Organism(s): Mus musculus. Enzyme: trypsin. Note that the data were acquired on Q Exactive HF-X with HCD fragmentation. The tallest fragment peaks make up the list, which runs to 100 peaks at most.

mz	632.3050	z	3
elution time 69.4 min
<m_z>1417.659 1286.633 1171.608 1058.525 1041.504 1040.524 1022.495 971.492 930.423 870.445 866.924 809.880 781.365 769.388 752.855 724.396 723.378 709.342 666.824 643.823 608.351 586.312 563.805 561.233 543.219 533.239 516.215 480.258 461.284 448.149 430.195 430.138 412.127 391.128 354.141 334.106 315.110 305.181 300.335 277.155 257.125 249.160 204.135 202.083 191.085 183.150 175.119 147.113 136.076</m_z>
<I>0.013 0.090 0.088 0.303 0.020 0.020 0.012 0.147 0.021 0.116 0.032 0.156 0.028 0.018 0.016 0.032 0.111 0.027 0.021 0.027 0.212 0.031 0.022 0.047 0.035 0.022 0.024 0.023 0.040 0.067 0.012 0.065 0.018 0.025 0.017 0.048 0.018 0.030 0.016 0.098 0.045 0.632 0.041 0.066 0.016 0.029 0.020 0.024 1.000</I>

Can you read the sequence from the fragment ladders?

Neutral precursor mass: 1893.893 Da, from m/z 632.3050 at charge 3+.

From the C-terminus, the y series, with water plus one proton (19.018) as its origin:
y1 147.113: +128.095 = K
y2 204.135: +57.022 = G
y3 305.181: +101.046 = T
y4 461.284: +156.103 = R
y5 608.351: +147.067 = F
y6 723.378: +115.027 = D
y7 870.445: +147.067 = F
y8 971.492: +101.047 = T
y9 1058.525: +87.033 = S
y10 1171.608: +113.083 = L/I
y11 1286.633: +115.025 = D
The gap from the last y ion to the whole peptide (MH+) is 608.27, which corresponds to a gap of unknown composition

What the steps support is (608.27 Da)DLSTFDFRTGK; they leave the rest open. L stands for leucine or isoleucine, which have the same mass.

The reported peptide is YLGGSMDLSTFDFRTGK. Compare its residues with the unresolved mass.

608.27 = YLGGSM (calculated 608.263)
Total: 1893.893 Da calculated, 1893.893 Da from the precursor.

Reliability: 99%
Fragment assignments:
m/z 147.113: y1
m/z 204.135: y2
m/z 305.181: y3
m/z 461.284: y4
m/z 608.351: y5
m/z 723.378: y6
m/z 870.445: y7
m/z 971.492: y8
m/z 1058.525: y9
m/z 1171.608: y10
m/z 586.312: y10++
m/z 1286.633: y11
m/z 643.823: y11++
m/z 709.342: y12++
m/z 752.855: y13++
m/z 781.365: y14++
m/z 809.880: y15++
m/z 277.155: b2
m/z 1040.524: y9-H2O
m/z 1041.504: y9-NH3
m/z 249.160: a2
m/z 202.083: int. GGS
m/z 334.106: int. SMD
m/z 391.128: int. GSMD
m/z 136.076: imm(Y)